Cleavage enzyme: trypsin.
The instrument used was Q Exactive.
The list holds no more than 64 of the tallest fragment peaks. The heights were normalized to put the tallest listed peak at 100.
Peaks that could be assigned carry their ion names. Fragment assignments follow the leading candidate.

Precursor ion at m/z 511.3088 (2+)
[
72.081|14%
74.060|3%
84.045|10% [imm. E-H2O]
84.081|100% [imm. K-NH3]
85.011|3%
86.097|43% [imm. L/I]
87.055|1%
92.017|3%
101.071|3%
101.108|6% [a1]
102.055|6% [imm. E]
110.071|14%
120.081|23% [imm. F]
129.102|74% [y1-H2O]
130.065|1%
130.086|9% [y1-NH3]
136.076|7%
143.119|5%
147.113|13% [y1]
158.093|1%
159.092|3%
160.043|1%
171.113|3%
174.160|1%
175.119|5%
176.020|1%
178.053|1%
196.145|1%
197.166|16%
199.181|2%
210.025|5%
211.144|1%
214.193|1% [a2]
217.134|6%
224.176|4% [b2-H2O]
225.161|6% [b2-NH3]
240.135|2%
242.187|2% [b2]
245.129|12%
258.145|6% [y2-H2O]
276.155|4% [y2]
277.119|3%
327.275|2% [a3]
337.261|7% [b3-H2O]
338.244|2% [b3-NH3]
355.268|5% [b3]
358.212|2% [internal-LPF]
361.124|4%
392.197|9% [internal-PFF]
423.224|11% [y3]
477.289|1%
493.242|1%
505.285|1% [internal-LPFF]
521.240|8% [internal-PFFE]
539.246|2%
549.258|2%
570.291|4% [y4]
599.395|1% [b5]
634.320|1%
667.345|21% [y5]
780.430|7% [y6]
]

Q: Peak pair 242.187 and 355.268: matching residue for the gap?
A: The residue matching the gap of 113.081 is leucine or isoleucine (L/I), residue mass 113.084.

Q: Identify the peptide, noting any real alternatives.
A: KLLPFFEK (near certain, 99%)

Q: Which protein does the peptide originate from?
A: 40S ribosomal protein S6 (BN1205_008650, B9PVR5), residues 23 to 30.

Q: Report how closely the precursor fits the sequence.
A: Taking 511.3077 as the calculated m/z, the error equals +2.2 ppm.

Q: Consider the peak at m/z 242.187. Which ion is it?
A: That's b2 at m/z 242.187, in other words the first 2 residues (KL), charge 1+.